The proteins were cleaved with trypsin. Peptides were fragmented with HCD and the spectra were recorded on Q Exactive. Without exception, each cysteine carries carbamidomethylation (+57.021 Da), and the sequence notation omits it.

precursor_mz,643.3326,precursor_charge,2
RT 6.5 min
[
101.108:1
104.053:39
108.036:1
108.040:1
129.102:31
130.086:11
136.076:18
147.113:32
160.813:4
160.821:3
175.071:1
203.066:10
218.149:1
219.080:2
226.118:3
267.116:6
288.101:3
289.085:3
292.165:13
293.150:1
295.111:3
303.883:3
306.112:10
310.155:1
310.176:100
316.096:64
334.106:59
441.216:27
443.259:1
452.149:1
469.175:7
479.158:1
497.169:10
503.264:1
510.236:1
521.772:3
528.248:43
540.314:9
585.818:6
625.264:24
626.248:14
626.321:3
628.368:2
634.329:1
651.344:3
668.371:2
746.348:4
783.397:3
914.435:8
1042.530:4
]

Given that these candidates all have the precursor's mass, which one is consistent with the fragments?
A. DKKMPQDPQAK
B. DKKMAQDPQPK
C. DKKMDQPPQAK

C, that is, DKKMDQPPQAK.

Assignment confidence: 99%
Ions assigned: 101.108 -> Imm-K, 104.053 -> Imm-M, 129.102 -> y1-H2O, 130.086 -> y1-NH3, 147.113 -> y1, 218.149 -> y2, 226.118 -> b2-H2O, 443.259 -> y4, 503.264 -> b4, 521.772 -> y9++, 540.314 -> y5, 585.818 -> y10++, 634.329 -> parent-H2O++, 651.344 -> y6-NH3, 668.371 -> y6, 746.348 -> b6, 783.397 -> y7, 914.435 -> y8, 1042.530 -> y9